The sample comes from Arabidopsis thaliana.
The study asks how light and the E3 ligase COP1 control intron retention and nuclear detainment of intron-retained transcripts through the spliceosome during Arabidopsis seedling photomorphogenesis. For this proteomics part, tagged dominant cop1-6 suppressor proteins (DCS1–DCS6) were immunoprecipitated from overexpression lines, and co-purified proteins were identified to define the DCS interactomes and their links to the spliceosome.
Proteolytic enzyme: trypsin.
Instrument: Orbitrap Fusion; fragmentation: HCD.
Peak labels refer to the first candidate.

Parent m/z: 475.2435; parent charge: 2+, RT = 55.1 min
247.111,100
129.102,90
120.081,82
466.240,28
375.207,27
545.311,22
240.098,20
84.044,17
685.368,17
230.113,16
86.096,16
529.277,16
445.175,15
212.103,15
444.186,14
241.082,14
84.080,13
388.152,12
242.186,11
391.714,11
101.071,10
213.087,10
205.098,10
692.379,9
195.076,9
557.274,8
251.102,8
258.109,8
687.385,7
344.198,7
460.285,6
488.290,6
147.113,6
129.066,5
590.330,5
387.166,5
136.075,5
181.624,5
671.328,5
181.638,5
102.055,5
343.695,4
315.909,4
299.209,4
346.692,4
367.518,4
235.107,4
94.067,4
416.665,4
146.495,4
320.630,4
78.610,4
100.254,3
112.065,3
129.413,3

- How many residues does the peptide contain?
  8 residues long.

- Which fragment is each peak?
  E-H2O immonium = 84.044, K-NH3 immonium = 84.080, L/I immonium = 86.096, a1 = 101.071, E immonium = 102.055, F immonium = 120.081, int FG = 205.098, a2 = 230.113, b2-H2O = 240.098, b2-NH3 = 241.082, int LK = 242.186, y2 = 247.111, b2 = 258.109, int GLK = 299.209, y6++ = 346.692, y3 = 375.207, b3-H2O = 387.166, b3-NH3 = 388.152, b7-H2O++ = 391.714, b4-H2O = 444.186, b4-NH3 = 445.175, precursor-H2O++ = 466.240, y4 = 488.290, y5 = 545.311, b5-H2O = 557.274, b6-H2O = 685.368, y6 = 692.379

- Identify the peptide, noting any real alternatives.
  * QEFGLKPM - 0.99

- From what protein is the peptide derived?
  Threonine--tRNA ligase, mitochondrial 1 (THRRS, O04630), residues 398 to 405; it is shared, with other genes numbering 3.